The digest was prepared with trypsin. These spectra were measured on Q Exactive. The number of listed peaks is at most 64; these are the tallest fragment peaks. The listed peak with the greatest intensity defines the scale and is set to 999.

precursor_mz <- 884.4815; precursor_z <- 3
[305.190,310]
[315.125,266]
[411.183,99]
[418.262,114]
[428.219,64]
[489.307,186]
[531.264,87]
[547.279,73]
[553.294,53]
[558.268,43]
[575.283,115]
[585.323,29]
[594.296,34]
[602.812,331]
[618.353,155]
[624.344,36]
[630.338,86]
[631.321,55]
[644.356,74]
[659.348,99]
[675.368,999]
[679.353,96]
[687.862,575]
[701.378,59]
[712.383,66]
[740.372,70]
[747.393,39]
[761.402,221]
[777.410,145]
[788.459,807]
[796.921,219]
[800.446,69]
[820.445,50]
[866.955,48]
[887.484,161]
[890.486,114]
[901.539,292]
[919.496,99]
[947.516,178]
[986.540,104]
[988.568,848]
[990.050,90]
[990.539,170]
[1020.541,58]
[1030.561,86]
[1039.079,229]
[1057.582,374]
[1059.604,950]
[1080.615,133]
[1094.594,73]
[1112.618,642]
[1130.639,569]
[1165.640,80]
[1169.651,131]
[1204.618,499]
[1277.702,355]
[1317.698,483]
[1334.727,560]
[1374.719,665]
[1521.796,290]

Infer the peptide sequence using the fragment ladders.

Since the precursor at m/z 884.4815 has charge 3+, its neutral mass is 2650.423 Da.

y ladder as read from the C-terminus, with water plus a proton (19.018) as the base:
y(n) 418.262: +399.244 = a gap, left open
y(n) 489.307: +71.045 = A
y(n) 618.353: +129.046 = E
y(n) 675.368: +57.015 = G
y(n) 788.459: +113.091 = L/I
y(n) 901.539: +113.080 = L/I
y(n) 988.568: +87.029 = S
y(n) 1059.604: +71.036 = A
y(n) 1130.639: +71.035 = A
y(n) 1277.702: +147.063 = F
y(n) 1334.727: +57.025 = G
From the last y ion to the whole peptide (MH+): 1316.70 = a gap, left open

b ladder (N-terminus first), start = proton (1.007):
b(n) 315.125: +314.118 = a gap, left open
b(n) 428.219: +113.094 = L/I
b(n) 575.283: +147.064 = F
b(n) 887.484: +312.201 = a mass that would fit R + R
b(n) 986.540: +99.056 = V
b(n) 1057.582: +71.042 = A
b(n) 1204.618: +147.036 = M(+15.99)
b(n) 1317.698: +113.080 = L/I
b(n) 1374.719: +57.021 = G
b(n) 1521.796: +147.077 = F

These singly charged ions give only part of the sequence: [314.118 Da]LF[312.201 Da]VAM(+15.99)LGFAASLLGEA[399.244 Da]. Mass does not tell L from I, so L stands for either.

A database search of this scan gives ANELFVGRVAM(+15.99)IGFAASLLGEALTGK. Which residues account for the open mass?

The gap of 314.118 is ANE, calculated 314.123.
The gap of 312.201 is VGR, calculated 312.191.
The gap of 399.244 is LTGK, calculated 399.248.
The peptide's calculated mass is 2650.415 Da.

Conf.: very high
What each peak is:
* 418.262 = y4
* 489.307 = y5
* 618.353 = y6
* 675.368 = y7
* 788.459 = y8
* 901.539 = y9
* 988.568 = y10
* 1059.604 = y11
* 1130.639 = y12
* 1277.702 = y13
* 1334.727 = y14
* 1039.079 = y21^2
* 1112.618 = y22^2
* 315.125 = b3
* 428.219 = b4
* 575.283 = b5
* 887.484 = b8
* 986.540 = b9
* 1057.582 = b10
* 1204.618 = b11
* 602.812 = b11^2
* 1317.698 = b12
* 659.348 = b12^2
* 1374.719 = b13
* 687.862 = b13^2
* 1521.796 = b14
* 761.402 = b14^2
* 796.921 = b15^2
* 1030.561 = y21-NH3^2
* 1080.615 = y22-CH4SO^2
* 411.183 = b4-NH3
* 594.296 = b11-NH3^2
* 679.353 = b13-NH3^2
* 866.955 = b17-H2O^2